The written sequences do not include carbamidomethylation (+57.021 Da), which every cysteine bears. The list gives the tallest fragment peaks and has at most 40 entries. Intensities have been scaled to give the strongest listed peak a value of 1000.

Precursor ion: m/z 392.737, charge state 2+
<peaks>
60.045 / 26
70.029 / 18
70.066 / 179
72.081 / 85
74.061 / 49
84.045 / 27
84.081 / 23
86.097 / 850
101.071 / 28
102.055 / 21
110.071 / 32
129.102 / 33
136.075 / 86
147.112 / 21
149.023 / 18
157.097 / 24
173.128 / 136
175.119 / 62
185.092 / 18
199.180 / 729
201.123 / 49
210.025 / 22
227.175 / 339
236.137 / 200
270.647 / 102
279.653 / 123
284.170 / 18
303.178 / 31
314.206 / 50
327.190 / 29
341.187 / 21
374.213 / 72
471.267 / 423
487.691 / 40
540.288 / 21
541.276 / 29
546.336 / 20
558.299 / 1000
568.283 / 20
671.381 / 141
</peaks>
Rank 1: LLSPAQR, probability 99%
Monoisotopic mass: 783.4603 Da
Bond coverage: 6 of 6
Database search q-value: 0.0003
Explained peaks:
<peaks>
60.045 / 26 imm(S)
70.029 / 18 ?
70.066 / 179 imm(P)
72.081 / 85 ?
74.061 / 49 ?
84.045 / 27 imm(Q-NH3)
84.081 / 23 ?
86.097 / 850 imm(L/I)
101.071 / 28 imm(Q)
102.055 / 21 ?
110.071 / 32 ?
129.102 / 33 ?
136.075 / 86 ?
147.112 / 21 ?
149.023 / 18 ?
157.097 / 24 internal SP-CO
173.128 / 136 internal LS-CO
175.119 / 62 y1
185.092 / 18 internal SP
199.180 / 729 a2
201.123 / 49 internal LS
210.025 / 22 ?
227.175 / 339 b2
236.137 / 200 y4^2
270.647 / 102 y5-H2O^2
279.653 / 123 y5^2
284.170 / 18 ?
303.178 / 31 y2
314.206 / 50 b3
327.190 / 29 y6-H2O^2
341.187 / 21 ?
374.213 / 72 y3
471.267 / 423 y4
487.691 / 40 ?
540.288 / 21 y5-H2O
541.276 / 29 y5-NH3
546.336 / 20 ?
558.299 / 1000 y5
568.283 / 20 ?
671.381 / 141 y6
</peaks>

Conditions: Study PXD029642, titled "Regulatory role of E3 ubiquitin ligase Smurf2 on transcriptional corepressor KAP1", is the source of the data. The analysed material came from Homo sapiens. The sample: strain: HEK293T; material: cells; genotype: FLAG-KAP1 overexpression. enzyme=trypsin. Instrument: Q Exactive, HCD.